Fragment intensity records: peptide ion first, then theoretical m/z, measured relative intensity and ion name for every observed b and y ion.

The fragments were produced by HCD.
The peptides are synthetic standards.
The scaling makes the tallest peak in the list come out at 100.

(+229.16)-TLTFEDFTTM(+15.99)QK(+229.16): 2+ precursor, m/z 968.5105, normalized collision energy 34
331.218 100 (b1)
376.276 84 (y1)
444.302 89 (b2)
504.334 47 (y2)
545.350 74 (b3)
651.370 11 (y3)
692.418 32 (b4)
752.417 11 (y4)
821.461 47 (b5)
853.465 11 (y5)
1000.534 21 (y6)
1083.556 26 (b7)
1115.560 5 (y7)
1184.604 16 (b8)
1244.603 5 (y8)
1285.651 5 (b9)
1391.671 5 (y9)
1492.719 11 (y10)

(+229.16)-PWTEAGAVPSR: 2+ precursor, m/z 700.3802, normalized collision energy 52
175.119 100 (y1)
262.151 7 (y2)
327.223 5 (b1)
329.188 5 (y7^2)
359.204 45 (y3)
458.272 6 (y4)
513.302 25 (b2)
529.309 2 (y5)
614.350 19 (b3)
657.368 9 (y7)
743.393 38 (b4)
786.410 7 (y8)
814.430 16 (b5)
871.451 26 (b6)
887.458 2 (y9)
942.488 3 (b7)

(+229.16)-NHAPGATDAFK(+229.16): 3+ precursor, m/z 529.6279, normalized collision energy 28
241.140 17 (b2^2)
262.176 3 (y2^2)
276.658 24 (b3^2)
325.185 4 (b4^2)
344.213 4 (b1)
353.695 29 (b5^2)
376.276 43 (y1)
389.214 32 (b6^2)
405.732 2 (y5^2)
439.738 12 (b7^2)
481.272 36 (b2)
497.251 73 (b8^2)
518.287 70 (y8^2)
523.344 68 (y2)
532.770 42 (b9^2)
552.309 100 (b3)
553.806 9 (y9^2)
594.381 46 (y3)
606.304 4 (b10^2)
706.383 4 (b5)
709.408 37 (y4)
777.421 9 (b6)
810.456 22 (y5)
881.493 6 (y6)
938.514 10 (y7)
1035.567 8 (y8)

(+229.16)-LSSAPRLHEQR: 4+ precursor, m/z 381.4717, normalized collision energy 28
175.119 30 (y1)
285.143 4 (y4^2)
303.178 38 (y2)
312.510 7 (y7^3)
336.190 1 (y8^3)
341.685 2 (y5^2)
419.736 4 (y6^2)
421.258 19 (b6^2)
430.286 10 (b2)
432.220 23 (y3)
450.256 1 (b10^3)
468.262 100 (y7^2)
477.800 5 (b7^2)
503.781 10 (y8^2)
517.318 19 (b3)
546.330 6 (b8^2)
547.297 27 (y9^2)
569.279 10 (y4)
588.355 2 (b4)
590.813 1 (y10^2)
610.851 2 (b9^2)
682.363 11 (y5)

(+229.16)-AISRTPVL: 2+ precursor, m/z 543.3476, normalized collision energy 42
132.102 10 (y1)
231.170 23 (y2)
301.207 69 (b1)
328.223 45 (y3)
329.216 100 (b4^2)
379.740 23 (b5^2)
414.291 75 (b2)
428.266 15 (b6^2)
429.271 13 (y4)
477.800 28 (b7^2)
501.323 41 (b3)
585.372 6 (y5)
657.424 4 (b4)
672.404 23 (y6)
785.488 23 (y7)

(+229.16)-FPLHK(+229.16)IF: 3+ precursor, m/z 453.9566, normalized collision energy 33
166.086 1 (y1)
279.170 4 (y2)
362.721 52 (b4^2)
377.239 40 (b1)
387.247 12 (y4^2)
474.291 7 (b2)
492.316 3 (y6^2)
541.350 19 (b5^2)
587.375 100 (b3)
636.428 31 (y3)
724.434 2 (b4)
773.487 9 (y4)

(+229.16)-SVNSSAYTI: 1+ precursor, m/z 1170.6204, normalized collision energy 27
317.202 12 (b1)
416.271 25 (b2)
530.314 22 (b3)
617.346 22 (b4)
704.378 35 (b5)
775.415 71 (b6)
938.478 100 (b7)
1039.526 59 (b8)

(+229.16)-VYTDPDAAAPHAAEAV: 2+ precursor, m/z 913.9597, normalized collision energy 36
329.239 22 (b1)
460.240 2 (y5)
492.302 13 (b2)
593.350 9 (b3)
597.299 5 (y6)
684.343 37 (b11^2)
694.352 17 (y7)
708.377 100 (b4)
719.862 17 (b12^2)
755.380 13 (b13^2)
765.389 2 (y8)
819.902 10 (b14^2)
855.420 4 (b15^2)
907.463 2 (y10)
920.456 32 (b6)
991.493 17 (b7)
1062.531 29 (b8)
1119.543 3 (y12)
1133.568 53 (b9)